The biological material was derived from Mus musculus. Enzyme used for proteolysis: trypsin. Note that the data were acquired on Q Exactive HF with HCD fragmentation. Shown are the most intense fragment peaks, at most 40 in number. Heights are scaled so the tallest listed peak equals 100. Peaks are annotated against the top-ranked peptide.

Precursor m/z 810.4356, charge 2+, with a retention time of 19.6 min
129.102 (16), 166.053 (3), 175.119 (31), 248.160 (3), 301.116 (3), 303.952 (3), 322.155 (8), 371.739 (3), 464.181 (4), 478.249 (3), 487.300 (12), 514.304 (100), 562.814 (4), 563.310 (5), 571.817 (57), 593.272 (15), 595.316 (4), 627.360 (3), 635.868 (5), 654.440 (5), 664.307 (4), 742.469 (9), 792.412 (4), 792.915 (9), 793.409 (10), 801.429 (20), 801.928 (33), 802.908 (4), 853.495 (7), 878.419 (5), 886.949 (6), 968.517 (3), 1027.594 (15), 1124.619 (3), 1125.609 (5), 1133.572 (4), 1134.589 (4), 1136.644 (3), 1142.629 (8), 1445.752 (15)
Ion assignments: y9^2 = 514.30, y10^2 = 571.82, precursor-NH3^2 = 801.93, y1 = 175.12, precursor-H2O^2 = 801.43, b4 = 593.27, b12 = 1445.75, y9 = 1027.59, y4 = 487.30, y6 = 742.47, a2 = 322.16, y10 = 1142.63, y7-H2O = 853.50, y11^2 = 635.87, y10-NH3 = 1125.61, y10-NH3^2 = 563.31, b9 = 1133.57, y10-H2O^2 = 562.81, y6^2 = 371.74, b3 = 478.25, y10-H2O = 1124.62
Sequences that fit:
* WYKN(deam)GVEVRPSKR (99%)
Formula: C73H114N22O20
Monoisotopic mass: 1618.8580 Da
Mass error: -0.8 ppm
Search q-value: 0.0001
Source protein: Myosin-binding protein C, fast-type (Mybpc2, Q5XKE0)
Position in protein: 466-478
Neutral mass: 1618.857 Da